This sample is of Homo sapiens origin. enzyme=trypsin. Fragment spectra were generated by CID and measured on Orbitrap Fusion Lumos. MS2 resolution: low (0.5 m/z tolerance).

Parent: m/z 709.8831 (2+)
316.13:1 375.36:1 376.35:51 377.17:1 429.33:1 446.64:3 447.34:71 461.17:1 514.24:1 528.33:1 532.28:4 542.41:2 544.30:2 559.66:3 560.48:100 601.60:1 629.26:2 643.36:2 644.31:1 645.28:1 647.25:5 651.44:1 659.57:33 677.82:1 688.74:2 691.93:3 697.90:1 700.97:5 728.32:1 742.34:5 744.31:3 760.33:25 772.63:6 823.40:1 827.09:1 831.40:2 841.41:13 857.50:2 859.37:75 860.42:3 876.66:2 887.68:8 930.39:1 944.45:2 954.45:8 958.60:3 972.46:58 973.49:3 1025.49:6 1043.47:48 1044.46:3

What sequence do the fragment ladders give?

A precursor at m/z 709.8831 with charge 2+ means a neutral mass of 1417.752 Da.

y series, reading in from the C-terminus, initial value water plus a proton (19.018):
y1 376.35: +357.33 = K(+229.16)
y2 447.34: +70.99 = A
y3 560.48: +113.14 = L/I
y4 659.57: +99.09 = V
y5 772.63: +113.06 = L/I
y6 887.68: +115.05 = D
y7 958.60: +70.92 = A
Delta mass, final y ion to intact peptide (MH+): 460.16 = residues not identified by this step

b ions, from the N-terminus, starting at a proton (1.007):
b(n) 532.28: +531.27 = residues not identified by this step
b(n) 647.25: +114.97 = D
b(n) 760.33: +113.08 = L/I
b(n) 859.37: +99.04 = V
b(n) 972.46: +113.09 = L/I
b(n) 1043.47: +71.01 = A
Taking water and the last b ion from MH+ leaves 357.28 = K(+229.16)

The steps fix [460.16 Da]ADLVLAK[TMT6plex], where a mass stands for residues that they leave open. I and L are not distinguished.

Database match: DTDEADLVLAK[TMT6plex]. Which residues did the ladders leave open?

460.16 Da is DTDE, whose residues add up to 460.144.
Peptide mass: 1417.750 Da (calculated).

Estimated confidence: 0.99
Peak labels:
376.35 y1+
377.17 y1+ M+1
447.34 y2+
532.28 b5+
560.48 y3+
643.36 y10-H2O++
647.25 b6+
659.57 y4+
700.97 prec-H2O++
742.34 b7-H2O+
760.33 b7+
772.63 y5+
841.41 b8-H2O+
859.37 b8+
860.42 b8+ M+1
887.68 y6+
954.45 b9-H2O+
958.60 y7+
972.46 b9+
973.49 b9+ M+1
1025.49 b10-H2O+
1043.47 b10+
1044.46 b10+ M+1